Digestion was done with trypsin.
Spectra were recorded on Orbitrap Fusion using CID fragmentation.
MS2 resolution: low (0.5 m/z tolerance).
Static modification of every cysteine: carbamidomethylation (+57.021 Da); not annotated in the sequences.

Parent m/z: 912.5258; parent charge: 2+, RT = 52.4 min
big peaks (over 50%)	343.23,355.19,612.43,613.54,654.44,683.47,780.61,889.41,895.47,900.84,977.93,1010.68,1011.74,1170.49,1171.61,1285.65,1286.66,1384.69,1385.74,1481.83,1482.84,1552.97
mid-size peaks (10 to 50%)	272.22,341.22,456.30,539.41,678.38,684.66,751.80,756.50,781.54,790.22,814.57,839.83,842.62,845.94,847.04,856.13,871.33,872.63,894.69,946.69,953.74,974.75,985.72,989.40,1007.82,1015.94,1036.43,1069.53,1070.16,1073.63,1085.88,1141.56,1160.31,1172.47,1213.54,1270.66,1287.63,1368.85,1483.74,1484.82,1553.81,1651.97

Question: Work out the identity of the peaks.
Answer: 272.22 (y2+), 341.22 (b3+), 343.23 (y3+), 456.30 (y4+), 539.41 (b5+), 612.43 (y6+), 654.44 (b6+), 683.47 (y7+), 684.66 (y7+ M+1), 814.57 (b7+), 856.13 (y17++), 953.74 (y10+), 1010.68 (y11+), 1141.56 (b11+), 1170.49 (y12+), 1285.65 (y13+), 1286.66 (y13+ M+1), 1368.85 (b14+), 1384.69 (y14+), 1481.83 (b15+), 1482.84 (b15+ M+1), 1552.97 (b16+), 1553.81 (b16+ M+1)

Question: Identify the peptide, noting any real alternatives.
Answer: LKVVVDCGNGVAGVIAPR
Certainty: 99%